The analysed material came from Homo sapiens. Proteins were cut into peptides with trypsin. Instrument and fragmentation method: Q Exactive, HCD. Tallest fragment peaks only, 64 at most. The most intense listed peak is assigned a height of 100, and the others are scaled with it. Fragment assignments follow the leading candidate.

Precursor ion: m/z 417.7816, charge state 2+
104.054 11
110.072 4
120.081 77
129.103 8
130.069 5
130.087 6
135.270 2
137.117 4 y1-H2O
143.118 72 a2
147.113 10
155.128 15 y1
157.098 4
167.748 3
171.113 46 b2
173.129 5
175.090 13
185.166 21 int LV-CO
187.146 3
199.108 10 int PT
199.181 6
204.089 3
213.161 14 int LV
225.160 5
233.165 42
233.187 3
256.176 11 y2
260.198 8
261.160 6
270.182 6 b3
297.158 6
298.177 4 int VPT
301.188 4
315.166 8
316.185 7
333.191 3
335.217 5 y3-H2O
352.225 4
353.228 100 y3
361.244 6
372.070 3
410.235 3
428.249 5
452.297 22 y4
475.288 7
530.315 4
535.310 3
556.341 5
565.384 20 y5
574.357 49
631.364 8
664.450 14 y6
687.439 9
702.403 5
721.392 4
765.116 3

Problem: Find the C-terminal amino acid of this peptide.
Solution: Lysine (K).

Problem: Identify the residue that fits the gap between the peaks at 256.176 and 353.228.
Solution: gap=97.052; residue=proline (P); residue mass=97.053

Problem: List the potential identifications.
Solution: GLVLVPTK[+8.0142]
Assignment confidence: high

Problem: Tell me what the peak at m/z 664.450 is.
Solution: The peak at m/z 664.450 comes from y6, that is, the last 6 residues (VLVPTK), charge 1+.

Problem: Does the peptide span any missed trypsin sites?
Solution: Count: 0.